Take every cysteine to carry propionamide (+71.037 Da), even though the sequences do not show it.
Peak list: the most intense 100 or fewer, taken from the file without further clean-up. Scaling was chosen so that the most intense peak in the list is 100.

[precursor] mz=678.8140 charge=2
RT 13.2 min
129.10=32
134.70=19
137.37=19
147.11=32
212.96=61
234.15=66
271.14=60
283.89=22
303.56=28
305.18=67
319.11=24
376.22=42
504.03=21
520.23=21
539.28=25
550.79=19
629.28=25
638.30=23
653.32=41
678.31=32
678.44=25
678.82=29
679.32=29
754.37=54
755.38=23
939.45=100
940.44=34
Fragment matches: 129.10 (a2+) | 147.11 (y1+) | 234.15 (y2+) | 271.14 (b3+) | 305.18 (y3+) | 319.11 (int(GNM(+15.99))) | 376.22 (y4+) | 539.28 (y5+) | 629.28 (y12++) | 653.32 (y6+) | 754.37 (y7+) | 939.45 (y9+)
Peptide matches:
- VGNM(+15.99)GQTNYAASK - 0.99
Modified residues: oxidation on M4 | Chemical formula: C55H89N17O21S | Monoisotopic mass: 1355.6140 Da | Explained intensity: 58% | Backbone bonds with an ion: 10 of 12 | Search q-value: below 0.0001 | Observed mass: 1355.613 Da | Residues whose order the peaks leave open: G2-N3, G5-Q6

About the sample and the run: Species of origin: Bos taurus. The sample: strain: German Holstein; material: kidney cortex and medulla; medium: total mixed ration, 15% crude protein. Cleaved with trypsin. The instrument in this experiment was Q Exactive HF.